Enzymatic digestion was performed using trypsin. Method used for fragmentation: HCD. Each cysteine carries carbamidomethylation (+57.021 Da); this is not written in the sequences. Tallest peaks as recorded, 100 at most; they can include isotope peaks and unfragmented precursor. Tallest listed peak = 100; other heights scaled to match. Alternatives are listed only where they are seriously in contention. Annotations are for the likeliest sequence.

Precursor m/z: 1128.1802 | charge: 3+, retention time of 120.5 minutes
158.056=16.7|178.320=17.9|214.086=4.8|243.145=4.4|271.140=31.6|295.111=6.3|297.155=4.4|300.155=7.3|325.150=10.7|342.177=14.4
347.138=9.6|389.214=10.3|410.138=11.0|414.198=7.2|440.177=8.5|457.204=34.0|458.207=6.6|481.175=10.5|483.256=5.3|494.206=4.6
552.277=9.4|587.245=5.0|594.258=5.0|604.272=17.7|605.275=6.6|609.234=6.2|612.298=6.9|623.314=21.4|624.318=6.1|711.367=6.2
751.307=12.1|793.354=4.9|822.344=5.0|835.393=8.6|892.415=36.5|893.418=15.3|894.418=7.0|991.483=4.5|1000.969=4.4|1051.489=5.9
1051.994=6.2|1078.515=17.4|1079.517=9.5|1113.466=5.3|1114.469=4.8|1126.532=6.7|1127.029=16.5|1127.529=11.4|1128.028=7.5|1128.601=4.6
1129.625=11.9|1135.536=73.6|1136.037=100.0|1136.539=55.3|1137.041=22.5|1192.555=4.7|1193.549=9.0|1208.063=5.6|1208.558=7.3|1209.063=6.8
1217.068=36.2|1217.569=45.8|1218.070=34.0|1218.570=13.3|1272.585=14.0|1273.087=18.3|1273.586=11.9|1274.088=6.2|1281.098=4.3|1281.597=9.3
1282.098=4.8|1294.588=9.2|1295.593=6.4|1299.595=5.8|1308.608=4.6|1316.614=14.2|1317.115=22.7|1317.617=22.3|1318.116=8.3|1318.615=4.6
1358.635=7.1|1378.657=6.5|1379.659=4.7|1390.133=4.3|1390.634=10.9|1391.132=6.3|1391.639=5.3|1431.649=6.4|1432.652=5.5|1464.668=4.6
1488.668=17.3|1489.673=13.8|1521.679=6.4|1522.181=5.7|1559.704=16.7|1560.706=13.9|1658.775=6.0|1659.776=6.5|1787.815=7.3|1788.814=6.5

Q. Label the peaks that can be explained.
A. 389.214 -> y(3), 552.277 -> y(4), 623.314 -> y(5), 835.393 -> y(7), 892.415 -> y(8), 991.483 -> y(9), 1078.515 -> y(10), 1193.549 -> y(11), 1294.588 -> y(12), 1431.649 -> y(13), 1488.668 -> y(14), 1559.704 -> y(15), 1658.775 -> y(16), 1787.815 -> y(17), 1000.969 -> y(19)(2+), 1051.489 -> y(20)(2+), 1135.536 -> y(22)(2+), 1217.068 -> y(23)(2+), 1281.098 -> y(24)(2+), 1316.614 -> y(25)(2+), 1390.133 -> y(26)(2+), 158.056 -> b(1), 271.140 -> b(2), 342.177 -> b(3), 457.204 -> b(4), 604.272 -> b(5), 751.307 -> b(6), 822.344 -> b(7), 1113.466 -> b(9), 1126.532 -> y(22)-H2O(2+), 1208.063 -> y(23)-H2O(2+), 1272.585 -> y(24)-NH3(2+), 325.150 -> b(3)-NH3, 440.177 -> b(4)-NH3, 587.245 -> b(5)-NH3, 1432.652 -> b(13)-CH4SO, 243.145 -> a(2), 295.111 -> int(FM(+15.99)), 300.155 -> int(LAD), 347.138 -> int(M(+15.99)AQ), 410.138 -> int(DFM(+15.99)), 481.175 -> int(ADFM(+15.99)), 483.256 -> int(PATNV), 494.206 -> int(FM(+15.99)AQ), 612.298 -> int(PATNVE), 458.207 -> b(4) M+1, 605.275 -> b(5) M+1, 624.318 -> y(5) M+1, 893.418 -> y(8) M+1, 894.418 -> y(8) M+2, 1051.994 -> y(20)(2+) M+1, 1079.517 -> y(10) M+1, 1114.469 -> b(9) M+1, 1127.029 -> y(22)-H2O(2+) M+1, 1127.529 -> y(22)-H2O(2+) M+2, 1128.028 -> y(22)-H2O(2+) M+3, 1136.037 -> y(22)(2+) M+1, 1136.539 -> y(22)(2+) M+2, 1137.041 -> y(22)(2+) M+3, 1208.558 -> y(23)-H2O(2+) M+1, 1209.063 -> y(23)-H2O(2+) M+2, 1217.569 -> y(23)(2+) M+1, 1218.070 -> y(23)(2+) M+2, 1218.570 -> y(23)(2+) M+3, 1273.087 -> y(24)-NH3(2+) M+1, 1273.586 -> y(24)-NH3(2+) M+2, 1274.088 -> y(24)-NH3(2+) M+3, 1281.597 -> y(24)(2+) M+1, 1282.098 -> y(24)(2+) M+2, 1295.593 -> y(12) M+1, 1317.115 -> y(25)(2+) M+1, 1317.617 -> y(25)(2+) M+2, 1318.116 -> y(25)(2+) M+3, 1390.634 -> y(26)(2+) M+1, 1391.132 -> y(26)(2+) M+2, 1391.639 -> y(26)(2+) M+3, 1489.673 -> y(14) M+1, 1560.706 -> y(15) M+1, 1659.776 -> y(16) M+1, 1788.814 -> y(17) M+1

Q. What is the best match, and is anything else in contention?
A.
  (+43.01)-NLADFM(+15.99)AQYPATNVEVAGHTDSVGPDAYNQK: 90%

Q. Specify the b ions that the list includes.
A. b1, b2, b3, b4, b5, b6, b7 and b9.

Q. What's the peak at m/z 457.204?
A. At m/z 457.204: b(4), corresponding to the first 4 residues (NLAD), charge 1+.

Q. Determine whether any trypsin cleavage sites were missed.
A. Zero.